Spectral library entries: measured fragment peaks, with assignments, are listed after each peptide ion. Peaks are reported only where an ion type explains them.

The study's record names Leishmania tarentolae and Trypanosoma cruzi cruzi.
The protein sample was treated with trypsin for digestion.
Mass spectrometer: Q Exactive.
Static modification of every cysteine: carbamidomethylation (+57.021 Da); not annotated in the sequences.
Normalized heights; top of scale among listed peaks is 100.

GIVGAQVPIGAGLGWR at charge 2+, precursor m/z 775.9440
129.065;2 = internal-GA
129.102;3 = internal-VG-CO
143.118;6 = a2
157.097;3 = internal-VG
171.113;7 = b2
175.119;3 = y1
200.102;4 = internal-AQ
200.139;2 = internal-QV-CO
228.134;3 = internal-QV
257.124;8 = internal-GAQ
270.180;5 = b3
299.170;5 = internal-AQV
299.206;2 = a4
327.201;2 = b4
356.192;10 = internal-VGAQ
370.244;5 = a5
398.238;6 = b5
418.218;3 = y3
463.762;3 = y9++
498.305;3 = a6
508.286;2 = b6-H2O
509.268;2 = b6-NH3
526.298;6 = b6
588.322;3 = y5
597.372;2 = a7
607.356;2 = b7-H2O
625.367;4 = b7
716.380;5 = y7
909.492;3 = y9-NH3
926.519;100 = y9
1025.586;16 = y10
1153.647;12 = y11
1224.683;4 = y12
1281.701;11 = y13
1380.775;2 = y14
Certainty: 99%

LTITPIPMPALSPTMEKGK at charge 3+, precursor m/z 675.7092
169.097;28 = internal-PA
183.149;47 = internal-PI-CO
187.144;88 = a2
197.128;32 = b2-H2O
199.106;15 = internal-TP
201.105;50 = internal-PM-CO
204.133;8 = y2
211.144;38 = internal-PI
215.138;88 = b2
229.100;29 = internal-PM
282.178;9 = internal-PAL
294.182;10 = internal-ITP-H2O
308.196;10 = internal-PIP
310.211;37 = b3-H2O
312.188;11 = internal-ITP
316.185;16 = internal-TIT
369.211;12 = internal-PALS
395.708;8 = y7++
429.269;22 = b4
439.233;10 = internal-PIPM
526.320;10 = b5
579.810;97 = y11++
580.313;99 = y11++ isotope
587.285;10 = internal-PTMEK
592.312;15 = y5
621.394;11 = b6-H2O
639.411;14 = b6
693.861;51 = y13++
694.361;67 = y13++ isotope
790.409;61 = y7
877.442;40 = y8
990.523;15 = y9
1061.563;19 = y10
1158.618;100 = y11
1386.705;50 = y13
1387.709;84 = y13 isotope
Certainty: 99%